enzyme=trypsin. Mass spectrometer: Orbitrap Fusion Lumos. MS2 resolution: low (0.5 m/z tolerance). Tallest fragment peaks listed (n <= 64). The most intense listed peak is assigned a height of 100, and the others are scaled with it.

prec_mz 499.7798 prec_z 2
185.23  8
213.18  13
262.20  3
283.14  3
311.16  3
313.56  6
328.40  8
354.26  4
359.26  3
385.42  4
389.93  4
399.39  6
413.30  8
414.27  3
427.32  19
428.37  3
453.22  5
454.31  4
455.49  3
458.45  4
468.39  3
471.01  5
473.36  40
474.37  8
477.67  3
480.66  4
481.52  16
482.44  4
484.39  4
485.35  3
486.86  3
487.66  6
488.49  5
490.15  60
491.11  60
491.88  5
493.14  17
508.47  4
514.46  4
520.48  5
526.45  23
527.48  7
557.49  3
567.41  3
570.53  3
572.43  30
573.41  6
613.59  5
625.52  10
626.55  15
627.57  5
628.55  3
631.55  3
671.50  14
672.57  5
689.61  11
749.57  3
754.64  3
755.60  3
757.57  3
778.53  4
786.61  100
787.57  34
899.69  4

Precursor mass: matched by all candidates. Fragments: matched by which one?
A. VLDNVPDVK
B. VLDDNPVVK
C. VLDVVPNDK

Choose C, VLDVVPNDK. Looking at matched b and y ions, we get 7 for A, 6 for B and 10 for C.

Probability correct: 0.99
Fragment assignments:
262.20,y2
473.36,y4
572.43,y5
671.50,y6
786.61,y7
899.69,y8
213.18,b2
328.40,b3
427.32,b4
526.45,b5
359.26,y3-NH3
508.47,b5-H2O
185.23,a2
399.39,a4
491.11,precursor-H2O²⁺
428.37,b4+i
474.37,y4+i
527.48,b5+i
573.41,y5+i
672.57,y6+i
787.57,y7+i